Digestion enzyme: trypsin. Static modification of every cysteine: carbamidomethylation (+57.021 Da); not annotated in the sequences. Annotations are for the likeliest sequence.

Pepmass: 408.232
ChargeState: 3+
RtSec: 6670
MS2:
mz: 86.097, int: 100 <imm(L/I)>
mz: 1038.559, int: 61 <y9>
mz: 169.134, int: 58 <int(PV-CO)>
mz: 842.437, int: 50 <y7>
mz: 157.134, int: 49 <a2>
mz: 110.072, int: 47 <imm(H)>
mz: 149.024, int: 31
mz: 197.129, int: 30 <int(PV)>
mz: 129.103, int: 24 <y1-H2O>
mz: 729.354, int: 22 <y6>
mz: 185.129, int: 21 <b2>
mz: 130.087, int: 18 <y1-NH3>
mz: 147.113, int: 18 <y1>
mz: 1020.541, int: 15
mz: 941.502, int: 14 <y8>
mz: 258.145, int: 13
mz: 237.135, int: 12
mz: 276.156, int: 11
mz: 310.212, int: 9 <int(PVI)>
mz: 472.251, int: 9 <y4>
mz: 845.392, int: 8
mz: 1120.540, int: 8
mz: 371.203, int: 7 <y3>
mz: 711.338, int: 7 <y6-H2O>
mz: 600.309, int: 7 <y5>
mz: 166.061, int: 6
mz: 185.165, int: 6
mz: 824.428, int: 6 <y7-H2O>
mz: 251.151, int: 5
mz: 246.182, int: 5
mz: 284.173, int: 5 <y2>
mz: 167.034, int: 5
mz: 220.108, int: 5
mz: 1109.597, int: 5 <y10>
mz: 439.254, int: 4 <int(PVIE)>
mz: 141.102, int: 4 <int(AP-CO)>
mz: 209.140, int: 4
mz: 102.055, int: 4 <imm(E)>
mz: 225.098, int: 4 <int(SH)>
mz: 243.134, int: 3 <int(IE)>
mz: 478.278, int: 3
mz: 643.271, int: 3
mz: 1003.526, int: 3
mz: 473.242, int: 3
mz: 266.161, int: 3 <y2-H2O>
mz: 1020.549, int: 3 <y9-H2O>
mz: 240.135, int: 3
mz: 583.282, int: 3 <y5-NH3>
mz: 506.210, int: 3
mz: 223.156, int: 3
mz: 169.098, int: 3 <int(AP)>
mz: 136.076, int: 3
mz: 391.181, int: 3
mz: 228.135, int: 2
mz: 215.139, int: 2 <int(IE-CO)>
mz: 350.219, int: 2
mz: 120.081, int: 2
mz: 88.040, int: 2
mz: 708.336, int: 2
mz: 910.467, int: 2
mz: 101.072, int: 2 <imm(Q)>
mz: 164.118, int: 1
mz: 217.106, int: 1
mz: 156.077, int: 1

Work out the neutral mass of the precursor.
Applying (m/z − 1.00728) × 3 yields 1221.674 Da.

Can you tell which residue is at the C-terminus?
The residue is lysine (K).

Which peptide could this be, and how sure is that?
IAPVIEQTSHK
Confidence: 99%
Another precursor seems to contribute: VHLNLHDDEK, 3+, precursor 407.21. Ions: 237.135 (b2), 276.156 (y2), 350.219 (b3), 391.181 (y3), 506.210 (y4), 643.271 (y5), 1120.540 (y9)